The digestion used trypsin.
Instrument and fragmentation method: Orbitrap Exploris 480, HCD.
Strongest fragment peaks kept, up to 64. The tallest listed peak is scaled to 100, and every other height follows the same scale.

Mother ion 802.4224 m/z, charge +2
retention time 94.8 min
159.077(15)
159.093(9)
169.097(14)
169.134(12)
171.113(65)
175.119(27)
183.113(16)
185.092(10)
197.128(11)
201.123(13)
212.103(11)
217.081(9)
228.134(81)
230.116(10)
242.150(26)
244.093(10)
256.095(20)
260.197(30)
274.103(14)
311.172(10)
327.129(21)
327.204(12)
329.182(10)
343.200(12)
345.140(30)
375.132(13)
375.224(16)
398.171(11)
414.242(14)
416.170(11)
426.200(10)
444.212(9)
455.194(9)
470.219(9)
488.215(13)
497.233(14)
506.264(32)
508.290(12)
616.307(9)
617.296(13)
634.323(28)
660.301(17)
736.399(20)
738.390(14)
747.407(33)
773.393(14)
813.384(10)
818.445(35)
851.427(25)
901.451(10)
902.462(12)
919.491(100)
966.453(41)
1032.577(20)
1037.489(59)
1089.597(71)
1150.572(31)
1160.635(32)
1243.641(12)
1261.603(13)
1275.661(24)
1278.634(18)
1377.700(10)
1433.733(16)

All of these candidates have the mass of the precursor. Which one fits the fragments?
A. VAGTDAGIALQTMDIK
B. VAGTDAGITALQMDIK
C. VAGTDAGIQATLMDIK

It is B, VAGTDAGITALQMDIK.

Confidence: high
Fragment ions:
159.077	GT internal
171.113	b2
212.103	AGT-H2O internal
217.081	TD internal
228.134	b3
230.116	AGT internal
242.150	LQ internal
244.093	DAG internal
256.095	GTD-H2O internal
260.197	y2
274.103	GTD internal
311.172	b4-H2O
329.182	b4
343.200	AGIT internal
345.140	AGTD internal
375.132	QMD internal
375.224	y3
426.200	b5-H2O
444.212	b5
488.215	LQMD internal
497.233	b6-H2O
506.264	y4
616.307	y5-H2O
617.296	y5-NH3
634.323	y5
747.407	y6
818.445	y7
902.462	y8-NH3
919.491	y8
1032.577	y9
1089.597	y10
1160.635	y11
1275.661	y12
1433.733	y14